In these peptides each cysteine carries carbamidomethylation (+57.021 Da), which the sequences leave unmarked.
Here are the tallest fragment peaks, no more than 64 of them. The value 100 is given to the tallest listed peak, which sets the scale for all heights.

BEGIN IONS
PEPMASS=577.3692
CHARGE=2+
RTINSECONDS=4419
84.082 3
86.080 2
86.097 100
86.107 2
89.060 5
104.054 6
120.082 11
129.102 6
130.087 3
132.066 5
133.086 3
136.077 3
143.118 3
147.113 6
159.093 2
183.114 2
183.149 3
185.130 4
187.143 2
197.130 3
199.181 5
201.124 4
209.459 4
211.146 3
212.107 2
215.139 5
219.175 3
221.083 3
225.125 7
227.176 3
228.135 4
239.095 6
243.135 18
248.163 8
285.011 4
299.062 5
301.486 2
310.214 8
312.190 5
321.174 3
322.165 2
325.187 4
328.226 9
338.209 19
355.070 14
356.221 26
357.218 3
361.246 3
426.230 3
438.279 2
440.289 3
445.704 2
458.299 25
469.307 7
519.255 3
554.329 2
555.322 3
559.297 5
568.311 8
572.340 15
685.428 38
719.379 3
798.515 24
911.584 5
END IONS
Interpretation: [Formyl]-LTLILNPLTK
Probability correct: 85%
Modifications: formylation on the N-terminus
Elemental formula: C54H96N12O15
Precursor mass error: +10.4 ppm
Protein match: NADH-ubiquinone oxidoreductase chain 4 (MT-ND4, P03905)
Peak annotations: immonium L/I 86.097, y6+ 685.428, b3+ 356.221, y4+ 458.299, y7+ 798.515, b3-H2O+ 338.209, b2+ 243.135, y5+ 572.340, a3+ 328.226, y2+ 248.163, b2-H2O+ 225.125, b4+ 469.307, y1+ 147.113, y1-H2O+ 129.102, a2+ 215.139, internal-LI-CO 199.181, y8+ 911.584, internal-LNP 325.187, internal-LN 228.135, internal-PL-CO 183.149, y4-H2O+ 440.289, internal-PL 211.146, y5-NH3+ 555.322, immonium K-NH3 84.082, y1-NH3+ 130.087, y3+ 361.246, internal-LI 227.176, y5-H2O+ 554.329

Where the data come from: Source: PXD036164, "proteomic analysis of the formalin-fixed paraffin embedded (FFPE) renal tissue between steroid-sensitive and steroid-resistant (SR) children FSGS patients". Sample organism: Homo sapiens. Protein digestion was performed with trypsin. The measurements used Q Exactive HF as the mass spectrometer and HCD for fragmentation.